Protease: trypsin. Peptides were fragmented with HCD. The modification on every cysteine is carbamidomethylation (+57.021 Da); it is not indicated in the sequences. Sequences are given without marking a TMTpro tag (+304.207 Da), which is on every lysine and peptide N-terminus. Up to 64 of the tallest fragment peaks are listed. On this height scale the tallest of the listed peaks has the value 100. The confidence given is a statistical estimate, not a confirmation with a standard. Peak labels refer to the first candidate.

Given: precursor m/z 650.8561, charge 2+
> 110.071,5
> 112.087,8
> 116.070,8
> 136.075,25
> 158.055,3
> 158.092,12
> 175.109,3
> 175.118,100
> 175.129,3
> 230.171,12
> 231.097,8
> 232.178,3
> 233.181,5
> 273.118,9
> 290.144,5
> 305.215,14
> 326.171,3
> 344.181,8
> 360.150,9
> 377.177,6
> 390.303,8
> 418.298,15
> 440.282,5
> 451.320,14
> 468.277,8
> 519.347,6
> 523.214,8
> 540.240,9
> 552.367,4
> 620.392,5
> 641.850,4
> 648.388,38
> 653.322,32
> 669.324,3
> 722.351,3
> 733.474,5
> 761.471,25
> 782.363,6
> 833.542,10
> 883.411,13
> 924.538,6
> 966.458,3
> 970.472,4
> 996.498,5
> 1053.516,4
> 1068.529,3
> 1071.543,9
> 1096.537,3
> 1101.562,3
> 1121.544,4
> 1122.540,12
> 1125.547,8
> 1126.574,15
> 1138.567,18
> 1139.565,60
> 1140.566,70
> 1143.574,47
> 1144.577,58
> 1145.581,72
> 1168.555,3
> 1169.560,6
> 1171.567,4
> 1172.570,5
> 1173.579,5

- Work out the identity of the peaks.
  175.118,y1 +R
290.144,y2 +D
377.177,y3 +S
540.240,y4 +Y
653.322,y5 +I
782.363,y6 +E
883.411,y7 +T
418.298,b1 +L
519.347,b2 +T
648.388,b3 +E
761.471,b4 +I
924.538,b5 +Y
158.092,y1-NH3
273.118,y2-NH3
360.150,y3-NH3
523.214,y4-NH3
390.303,a1
620.392,a3
733.474,a4
641.850,prec-H2O++
326.171,int. TEI-H2O
344.181,int. TEI
112.087,imm. R-NH3
136.075,imm. Y
305.215,cleaved tag

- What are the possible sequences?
  LTEIYSDR
Confidence: 0.99
Other contenders: none close

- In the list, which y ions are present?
  y1, y2, y3, y4, y5, y6 and y7.